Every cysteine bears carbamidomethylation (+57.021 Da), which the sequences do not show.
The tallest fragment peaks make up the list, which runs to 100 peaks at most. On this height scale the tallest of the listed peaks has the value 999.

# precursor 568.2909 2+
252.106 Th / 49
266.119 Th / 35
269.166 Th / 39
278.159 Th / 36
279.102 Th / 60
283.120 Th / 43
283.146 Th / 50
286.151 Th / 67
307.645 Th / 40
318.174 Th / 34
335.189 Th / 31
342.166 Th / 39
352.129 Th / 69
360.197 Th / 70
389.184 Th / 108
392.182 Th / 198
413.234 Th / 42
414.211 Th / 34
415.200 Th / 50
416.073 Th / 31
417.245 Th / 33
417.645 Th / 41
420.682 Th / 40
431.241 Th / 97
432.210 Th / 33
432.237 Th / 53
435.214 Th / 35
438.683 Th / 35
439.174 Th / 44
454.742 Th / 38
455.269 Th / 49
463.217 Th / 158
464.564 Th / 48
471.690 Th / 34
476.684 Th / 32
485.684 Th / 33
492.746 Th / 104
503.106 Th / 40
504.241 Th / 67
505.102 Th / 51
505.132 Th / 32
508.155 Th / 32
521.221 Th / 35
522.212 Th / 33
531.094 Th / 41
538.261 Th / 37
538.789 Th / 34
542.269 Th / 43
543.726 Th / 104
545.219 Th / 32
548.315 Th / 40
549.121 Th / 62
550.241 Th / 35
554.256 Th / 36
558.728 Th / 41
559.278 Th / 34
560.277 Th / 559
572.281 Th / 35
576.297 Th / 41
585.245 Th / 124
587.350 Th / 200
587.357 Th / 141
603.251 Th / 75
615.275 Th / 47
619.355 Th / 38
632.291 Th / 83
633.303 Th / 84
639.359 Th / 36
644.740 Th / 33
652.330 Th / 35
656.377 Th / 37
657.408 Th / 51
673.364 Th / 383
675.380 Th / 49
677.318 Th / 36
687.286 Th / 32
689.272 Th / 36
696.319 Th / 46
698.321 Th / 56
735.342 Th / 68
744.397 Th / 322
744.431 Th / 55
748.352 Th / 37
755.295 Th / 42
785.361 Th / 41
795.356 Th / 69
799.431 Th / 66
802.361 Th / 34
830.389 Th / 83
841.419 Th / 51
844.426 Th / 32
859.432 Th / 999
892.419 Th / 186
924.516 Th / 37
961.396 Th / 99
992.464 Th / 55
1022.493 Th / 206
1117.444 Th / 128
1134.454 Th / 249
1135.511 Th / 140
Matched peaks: 360.197 y3 +GQR; 431.241 y4 +A; 560.277 y5 +E; 673.364 y6 +L; 744.397 y7 +A; 859.432 y8 +D; 1022.493 y9 +Y; 392.182 b3 +LYD; 463.217 b4 +A; 576.297 b5 +L; 286.151 y2-17; 414.211 y4-17; 542.269 y5-18; 841.419 y8-18; 559.278 p-18^2+
Top candidate: LYDALEAGQR, 0.99
Modified residues: none
Elemental formula: C49H78N14O17
Calculated monoisotopic mass: 1134.5669 Da
Mass error: +0.3 ppm
Explained intensity: 40%
Bond coverage: 7 of 9
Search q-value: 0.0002
Source protein: Amidophosphoribosyltransferase (purF, A0A0H3C8U0)
Observed mass: 1134.567 Da
Specificity: one end was not made by the enzyme
Residues whose order the peaks leave open: G8-R10

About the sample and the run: Derived from Caulobacter vibrioides NA1000. The sample: strain: NA1000; material: whole cells. The proteins were cleaved with trypsin. Instrument for these spectra: timsTOF Pro.